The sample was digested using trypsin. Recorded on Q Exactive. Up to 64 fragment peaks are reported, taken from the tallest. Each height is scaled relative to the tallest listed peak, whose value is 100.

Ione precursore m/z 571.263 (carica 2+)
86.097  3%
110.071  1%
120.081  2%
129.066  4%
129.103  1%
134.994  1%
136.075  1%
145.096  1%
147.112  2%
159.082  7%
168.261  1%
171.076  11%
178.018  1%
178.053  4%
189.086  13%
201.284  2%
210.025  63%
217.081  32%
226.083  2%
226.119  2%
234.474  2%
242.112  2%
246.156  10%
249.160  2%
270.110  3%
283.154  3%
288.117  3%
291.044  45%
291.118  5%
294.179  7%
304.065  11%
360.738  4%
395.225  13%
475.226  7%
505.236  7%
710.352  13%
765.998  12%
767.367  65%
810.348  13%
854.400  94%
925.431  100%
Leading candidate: TDASGWETFK (firm)
Modified residues: none
Chemical formula: C51H72N12O18
Calculated mass: 1140.5088 Da
Bonds covered: 7 of 9
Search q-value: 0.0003
Measured neutral mass: 1140.511 Da
Order not fixed by the main ion series: T1-D2, W6-E7
Fragment matches:
86.097  3% (?)
110.071  1% (?)
120.081  2% (Imm-F)
129.066  4% (?)
129.103  1% (y_1-H2O)
134.994  1% (?)
136.075  1% (?)
145.096  1% (?)
147.112  2% (y_1)
159.082  7% (?)
168.261  1% (?)
171.076  11% (?)
178.018  1% (?)
178.053  4% (?)
189.086  13% (a_2)
201.284  2% (?)
210.025  63% (?)
217.081  32% (b_2)
226.083  2% (?)
226.119  2% (?)
234.474  2% (?)
242.112  2% (?)
246.156  10% (?)
249.160  2% (?)
270.110  3% (b_3-H2O)
283.154  3% (?)
288.117  3% (b_3)
291.044  45% (?)
291.118  5% (?)
294.179  7% (y_2)
304.065  11% (?)
360.738  4% (?)
395.225  13% (y_3)
475.226  7% (?)
505.236  7% (?)
710.352  13% (y_5)
765.998  12% (?)
767.367  65% (y_6)
810.348  13% (?)
854.400  94% (y_7)
925.431  100% (y_8)